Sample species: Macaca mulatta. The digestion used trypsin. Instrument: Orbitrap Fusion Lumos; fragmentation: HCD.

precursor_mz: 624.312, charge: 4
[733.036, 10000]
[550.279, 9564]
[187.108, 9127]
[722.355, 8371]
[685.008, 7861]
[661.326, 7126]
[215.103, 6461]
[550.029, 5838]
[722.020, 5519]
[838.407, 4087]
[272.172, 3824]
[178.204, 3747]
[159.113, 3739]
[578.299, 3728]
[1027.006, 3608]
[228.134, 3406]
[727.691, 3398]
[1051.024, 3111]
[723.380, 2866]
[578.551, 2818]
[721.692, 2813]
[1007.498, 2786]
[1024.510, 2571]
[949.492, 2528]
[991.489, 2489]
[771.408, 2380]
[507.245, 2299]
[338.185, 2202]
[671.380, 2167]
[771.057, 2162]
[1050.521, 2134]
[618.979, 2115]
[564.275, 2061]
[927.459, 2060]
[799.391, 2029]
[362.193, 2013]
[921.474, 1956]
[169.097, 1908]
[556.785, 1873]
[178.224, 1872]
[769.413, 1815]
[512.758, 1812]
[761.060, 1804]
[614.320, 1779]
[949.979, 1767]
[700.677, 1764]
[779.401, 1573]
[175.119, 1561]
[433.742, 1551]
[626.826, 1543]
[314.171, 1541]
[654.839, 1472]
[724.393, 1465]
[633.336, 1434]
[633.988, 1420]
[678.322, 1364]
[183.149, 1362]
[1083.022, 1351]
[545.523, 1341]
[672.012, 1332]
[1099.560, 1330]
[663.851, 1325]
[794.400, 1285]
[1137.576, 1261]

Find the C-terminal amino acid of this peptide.
Arginine [R].

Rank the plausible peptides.
  VDVQAGAC[Carbamidomethyl]EGKLELSVDGAKEYR (confident)

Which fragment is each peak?
175.119 = y(1) | 338.185 = y(2) | 723.380 = y(6) | 362.193 = y(6)(2+) | 838.407 = y(7) | 1024.510 = y(9) | 512.758 = y(9)(2+) | 927.459 = y(16)(2+) | 991.489 = y(18)(2+) | 661.326 = y(18)(3+) | 1027.006 = y(19)(2+) | 685.008 = y(19)(3+) | 727.691 = y(20)(3+) | 215.103 = b(2) | 314.171 = b(3) | 578.299 = y(4)-NH3 | 187.108 = a(2)